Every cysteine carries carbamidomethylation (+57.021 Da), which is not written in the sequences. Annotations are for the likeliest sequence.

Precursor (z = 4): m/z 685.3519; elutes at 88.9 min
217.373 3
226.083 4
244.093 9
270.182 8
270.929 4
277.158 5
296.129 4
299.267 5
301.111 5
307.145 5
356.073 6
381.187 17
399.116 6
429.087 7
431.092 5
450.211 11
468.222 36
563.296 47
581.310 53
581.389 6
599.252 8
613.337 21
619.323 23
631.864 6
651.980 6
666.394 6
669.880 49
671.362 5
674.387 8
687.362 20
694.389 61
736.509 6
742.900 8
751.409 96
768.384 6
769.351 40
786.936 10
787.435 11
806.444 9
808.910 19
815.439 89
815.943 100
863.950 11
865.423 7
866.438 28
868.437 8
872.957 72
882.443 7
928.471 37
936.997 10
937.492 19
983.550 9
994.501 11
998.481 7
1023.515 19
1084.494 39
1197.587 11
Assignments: 244.093 [DQ internal], 277.158 [YL internal], 381.187 [b3], 450.211 [b4-H2O], 468.222 [b4], 563.296 [b5-H2O], 581.310 [b5], 613.337 [y9²⁺], 666.394 [a6], 669.880 [y10²⁺], 674.387 [y5], 694.389 [b6], 742.900 [y11-NH3²⁺], 751.409 [b7], 786.936 [y12²⁺], 787.435 [y12²⁺+i], 806.444 [y13-H2O²⁺], 815.439 [y13²⁺], 815.943 [y13²⁺+i], 863.950 [y14-H2O²⁺], 866.438 [b8], 872.957 [y14²⁺], 928.471 [y15-NH3²⁺], 936.997 [y15²⁺], 937.492 [y15²⁺+i], 994.501 [b9]
Proposed peptides:
1) (carb)-SLHSLLGDQDGAYLFRTFLEREK (0.99)
Calculated monoisotopic mass: 2737.3824 Da; Intensity explained: 73%; Bond coverage: 12 of 22; Species: Homo sapiens; Precursor neutral mass: 2737.378 Da; Order not fixed by the main ion series: S1-H3, A12-Y13, F15-F18, L19-K23

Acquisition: The specimen is from Homo sapiens. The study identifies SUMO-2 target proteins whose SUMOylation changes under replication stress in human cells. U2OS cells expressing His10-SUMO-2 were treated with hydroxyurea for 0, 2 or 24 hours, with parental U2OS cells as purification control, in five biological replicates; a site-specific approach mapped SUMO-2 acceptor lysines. Peptides were produced with trypsin as the protease. The fragments were produced by HCD.